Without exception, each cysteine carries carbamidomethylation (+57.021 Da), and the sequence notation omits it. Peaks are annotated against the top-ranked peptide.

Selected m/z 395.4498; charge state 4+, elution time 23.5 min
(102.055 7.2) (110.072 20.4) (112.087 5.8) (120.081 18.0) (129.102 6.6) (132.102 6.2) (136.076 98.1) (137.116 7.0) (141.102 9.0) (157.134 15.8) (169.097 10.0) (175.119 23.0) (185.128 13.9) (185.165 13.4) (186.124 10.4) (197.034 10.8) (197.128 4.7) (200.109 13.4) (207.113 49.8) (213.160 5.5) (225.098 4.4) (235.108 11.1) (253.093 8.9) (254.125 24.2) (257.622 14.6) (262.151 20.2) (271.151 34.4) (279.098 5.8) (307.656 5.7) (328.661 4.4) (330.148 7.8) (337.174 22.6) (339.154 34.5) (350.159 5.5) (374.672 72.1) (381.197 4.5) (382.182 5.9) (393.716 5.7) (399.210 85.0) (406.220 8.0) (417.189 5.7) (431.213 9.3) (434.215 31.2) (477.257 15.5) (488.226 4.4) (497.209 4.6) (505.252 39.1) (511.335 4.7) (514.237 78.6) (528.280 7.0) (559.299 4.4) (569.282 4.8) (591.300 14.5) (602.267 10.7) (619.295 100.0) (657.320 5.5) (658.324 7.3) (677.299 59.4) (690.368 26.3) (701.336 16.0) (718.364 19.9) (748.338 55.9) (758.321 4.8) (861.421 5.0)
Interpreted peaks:
| m/z | ion |
|---|---|
| 175.12 | y1 |
| 262.15 | y2 |
| 399.21 | y3 |
| 200.11 | y3²⁺ |
| 514.24 | y4 |
| 257.62 | y4²⁺ |
| 677.30 | y5 |
| 339.15 | y5²⁺ |
| 748.34 | y6 |
| 374.67 | y6²⁺ |
| 861.42 | y7 |
| 431.21 | y7²⁺ |
| 271.15 | b2 |
| 434.22 | b3 |
| 505.25 | b4 |
| 619.30 | b5 |
| 718.36 | b6 |
| 381.20 | y3-H2O |
| 382.18 | y3-NH3 |
| 497.21 | y4-NH3 |
| 330.15 | y5-H2O²⁺ |
| 254.13 | b2-NH3 |
| 417.19 | b3-NH3 |
| 488.23 | b4-NH3 |
| 602.27 | b5-NH3 |
| 701.34 | b6-NH3 |
| 406.22 | a3 |
| 477.26 | a4 |
| 591.30 | a5 |
| 690.37 | a6 |
| 157.13 | int. IA-CO |
| 185.13 | int. IA |
| 185.17 | int. VI-CO |
| 207.11 | int. YA-CO |
| 213.16 | int. VI |
| 225.10 | int. HS |
| 235.11 | int. YA |
| 253.09 | int. DH |
| 279.10 | int. YD |
| 110.07 | immonium H |
| 112.09 | immonium R-NH3 |
| 136.08 | immonium Y |
Putative IDs:
1. NRYANVIAYDHSR | confident
Chemical formula: C68H103N23O21 | Calculated monoisotopic mass: 1577.7699 Da | Precursor error: +0.1 ppm | Explained intensity: 86% | Bonds covered: 11 of 12 | Precursor neutral mass: 1577.770 Da

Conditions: The sample was taken from Homo sapiens. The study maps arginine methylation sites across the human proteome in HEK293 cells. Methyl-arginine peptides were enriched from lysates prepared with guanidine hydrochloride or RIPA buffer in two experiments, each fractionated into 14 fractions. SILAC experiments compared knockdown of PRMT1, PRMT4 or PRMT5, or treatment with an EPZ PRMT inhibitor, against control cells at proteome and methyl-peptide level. The proteins had been digested by trypsin. The fragments were produced by HCD.